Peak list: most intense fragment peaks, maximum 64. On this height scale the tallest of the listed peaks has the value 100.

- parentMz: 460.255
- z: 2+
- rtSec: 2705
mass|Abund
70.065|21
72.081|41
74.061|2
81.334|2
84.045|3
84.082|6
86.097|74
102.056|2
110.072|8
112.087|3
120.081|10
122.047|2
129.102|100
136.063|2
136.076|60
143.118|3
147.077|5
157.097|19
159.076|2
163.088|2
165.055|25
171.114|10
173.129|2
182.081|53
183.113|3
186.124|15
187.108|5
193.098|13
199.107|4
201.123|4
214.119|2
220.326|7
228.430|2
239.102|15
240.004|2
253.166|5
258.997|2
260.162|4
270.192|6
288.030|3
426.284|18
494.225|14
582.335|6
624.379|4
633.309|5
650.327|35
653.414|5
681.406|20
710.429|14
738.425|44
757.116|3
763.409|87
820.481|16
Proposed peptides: {"GVIRPTGGY": 0.99}
PTMs: none | Monoisotopic mass: 918.4923 Da | Intensity explained: 80% | Backbone bonds with an ion: 6 of 8 | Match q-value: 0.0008 | From protein: Acyl-CoA synthetase short-chain family member 3, mitochondrial (ACSS3, Q9H6R3) | Position in protein: 308-316 | Species: Homo sapiens | Observed mass: 918.495 Da | Residues the ladder does not order: G1-V2, P5-T6
Ions assigned:
70.065 immonium P
72.081 immonium V
74.061 immonium T
86.097 immonium L/I
112.087 immonium R-NH3
129.102 a2
136.076 immonium Y
157.097 b2
159.076 internal-TG
171.114 internal-PT-CO
182.081 y1
199.107 internal-PT
239.102 y2
253.166 b5-H2O++
270.192 internal-IR
426.284 b4
494.225 y5
624.379 b6
650.327 y6
653.414 a7
681.406 b7
710.429 a8
738.425 b8
763.409 y7

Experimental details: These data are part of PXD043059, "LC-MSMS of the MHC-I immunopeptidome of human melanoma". The biological source of the sample is Homo sapiens. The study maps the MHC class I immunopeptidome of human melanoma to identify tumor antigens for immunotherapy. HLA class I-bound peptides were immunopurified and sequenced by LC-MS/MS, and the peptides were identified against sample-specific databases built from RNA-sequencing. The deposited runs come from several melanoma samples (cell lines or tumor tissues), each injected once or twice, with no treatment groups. Recorded for this sample: extract: MHC class I immunoprecipitated peptides. Undigested sample; no protease applied. Acquired on orbitrap.